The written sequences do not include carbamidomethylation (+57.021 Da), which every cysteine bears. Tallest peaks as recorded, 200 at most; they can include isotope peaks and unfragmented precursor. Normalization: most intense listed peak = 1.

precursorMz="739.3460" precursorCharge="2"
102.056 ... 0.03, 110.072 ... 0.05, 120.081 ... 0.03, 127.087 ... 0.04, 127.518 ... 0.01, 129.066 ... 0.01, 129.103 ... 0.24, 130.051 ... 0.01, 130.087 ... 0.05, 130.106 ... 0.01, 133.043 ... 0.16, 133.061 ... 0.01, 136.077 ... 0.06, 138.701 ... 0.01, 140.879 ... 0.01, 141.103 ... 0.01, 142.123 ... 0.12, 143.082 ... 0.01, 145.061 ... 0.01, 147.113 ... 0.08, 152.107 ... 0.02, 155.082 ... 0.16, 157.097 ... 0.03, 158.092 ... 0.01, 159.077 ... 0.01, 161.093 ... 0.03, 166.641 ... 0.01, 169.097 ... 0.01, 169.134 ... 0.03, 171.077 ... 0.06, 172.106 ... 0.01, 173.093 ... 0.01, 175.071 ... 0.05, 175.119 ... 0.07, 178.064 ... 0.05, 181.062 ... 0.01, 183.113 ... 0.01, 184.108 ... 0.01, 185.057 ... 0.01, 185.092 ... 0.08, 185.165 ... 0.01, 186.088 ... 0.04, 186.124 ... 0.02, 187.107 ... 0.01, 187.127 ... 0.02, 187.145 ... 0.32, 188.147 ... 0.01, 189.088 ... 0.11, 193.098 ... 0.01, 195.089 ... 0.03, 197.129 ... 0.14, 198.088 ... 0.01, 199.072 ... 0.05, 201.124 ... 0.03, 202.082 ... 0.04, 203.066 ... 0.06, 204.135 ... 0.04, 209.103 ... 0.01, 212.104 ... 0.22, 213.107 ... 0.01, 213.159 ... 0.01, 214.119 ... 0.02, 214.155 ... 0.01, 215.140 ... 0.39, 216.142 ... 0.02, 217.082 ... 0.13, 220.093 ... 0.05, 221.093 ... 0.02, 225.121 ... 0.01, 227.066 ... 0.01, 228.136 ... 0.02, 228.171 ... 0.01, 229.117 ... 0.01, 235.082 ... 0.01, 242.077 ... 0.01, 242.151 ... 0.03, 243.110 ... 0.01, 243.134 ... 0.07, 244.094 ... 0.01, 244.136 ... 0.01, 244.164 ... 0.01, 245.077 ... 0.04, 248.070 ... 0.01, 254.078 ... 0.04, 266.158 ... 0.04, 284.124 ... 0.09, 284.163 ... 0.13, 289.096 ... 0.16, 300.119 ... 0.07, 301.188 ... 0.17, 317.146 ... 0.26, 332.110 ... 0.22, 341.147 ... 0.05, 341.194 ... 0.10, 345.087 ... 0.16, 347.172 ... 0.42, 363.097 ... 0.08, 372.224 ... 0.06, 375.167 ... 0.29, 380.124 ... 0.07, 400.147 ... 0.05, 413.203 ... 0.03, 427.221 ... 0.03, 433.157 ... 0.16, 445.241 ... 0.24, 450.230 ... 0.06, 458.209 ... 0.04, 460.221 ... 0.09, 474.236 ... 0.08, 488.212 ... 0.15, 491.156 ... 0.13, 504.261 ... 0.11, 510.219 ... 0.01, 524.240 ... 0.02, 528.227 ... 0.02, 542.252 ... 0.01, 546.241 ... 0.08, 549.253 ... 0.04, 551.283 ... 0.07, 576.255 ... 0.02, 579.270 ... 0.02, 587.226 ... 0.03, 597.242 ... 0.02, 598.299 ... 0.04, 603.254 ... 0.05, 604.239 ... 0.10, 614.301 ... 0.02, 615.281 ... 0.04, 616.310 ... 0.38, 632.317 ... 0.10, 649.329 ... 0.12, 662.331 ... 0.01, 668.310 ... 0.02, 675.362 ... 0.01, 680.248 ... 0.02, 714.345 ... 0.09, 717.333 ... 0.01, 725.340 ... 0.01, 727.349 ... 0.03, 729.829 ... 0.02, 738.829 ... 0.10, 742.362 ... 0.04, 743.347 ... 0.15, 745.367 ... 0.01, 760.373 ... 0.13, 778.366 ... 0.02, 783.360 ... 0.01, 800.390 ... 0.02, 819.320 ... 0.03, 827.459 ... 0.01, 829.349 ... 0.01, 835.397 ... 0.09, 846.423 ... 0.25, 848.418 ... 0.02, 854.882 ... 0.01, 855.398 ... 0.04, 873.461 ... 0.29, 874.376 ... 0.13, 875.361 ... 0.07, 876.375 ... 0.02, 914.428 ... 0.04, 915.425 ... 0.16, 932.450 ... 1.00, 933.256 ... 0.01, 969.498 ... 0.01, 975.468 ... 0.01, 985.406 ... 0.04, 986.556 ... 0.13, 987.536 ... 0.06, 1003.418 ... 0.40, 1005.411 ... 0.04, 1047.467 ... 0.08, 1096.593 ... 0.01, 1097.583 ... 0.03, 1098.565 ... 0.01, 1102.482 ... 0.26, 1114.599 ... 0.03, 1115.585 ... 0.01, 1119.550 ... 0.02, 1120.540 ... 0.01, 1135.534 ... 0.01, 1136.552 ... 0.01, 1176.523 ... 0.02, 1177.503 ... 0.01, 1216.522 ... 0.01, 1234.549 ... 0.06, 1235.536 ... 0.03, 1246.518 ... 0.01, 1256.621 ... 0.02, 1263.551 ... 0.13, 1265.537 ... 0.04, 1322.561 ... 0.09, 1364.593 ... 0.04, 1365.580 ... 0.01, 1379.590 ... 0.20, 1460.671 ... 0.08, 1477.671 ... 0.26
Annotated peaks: y1 (133.061), y2 (220.093), y3 (317.146), y4 (445.241), y6 (649.329), y8 (835.397), y9 (932.450), y10 (1047.467), y10++ (524.240), y11 (1176.523), y12 (1263.551), y13 (1364.593), b2 (215.140), b5 (546.241), y2-H2O (202.082), y2-NH3 (203.066), y3-NH3 (300.119), y9-NH3 (915.425), y12-NH3 (1246.518), b2-H2O (197.129), b3-H2O (284.163), b4-H2O (413.203), b5-H2O (528.227), a2 (187.145), GEG internal (244.094), PGE internal (284.124), SED internal (332.110), PGEG internal (341.147), TSED internal (433.157), PGEGF internal (488.212), PGEGFK internal (616.310), E immonium (102.056), F immonium (120.081), a2 13C (188.147), b2 13C (216.142)
First choice: ITSEDPGEGFKPSN, 99%
Modifications: none; Formula: C63H96N16O25; Theoretical neutral mass: 1476.6733 Da; Share of listed intensity explained: 34%; Bonds covered: 11 of 13; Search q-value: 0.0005; Organism: Sordaria macrospora; Measured neutral mass: 1476.677 Da; Peptide ends: one end was not made by the enzyme

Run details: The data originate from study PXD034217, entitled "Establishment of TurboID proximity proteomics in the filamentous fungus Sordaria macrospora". The sample derives from Sordaria macrospora. Experimental condition: material: mycelium; medium: Sordaria Westergaard's medium with 50 nM biotin and 40 mg/L arginine; time: 4 days growth; treatment: biotin boost 10 µM, 30 min; extract: biotin affinity purification (Strep-Tactin). Digestion: trypsin. The data come from Q Exactive HF. The peak lists were processed by MaxQuant, which moves fragments of known charge to their 1+ m/z.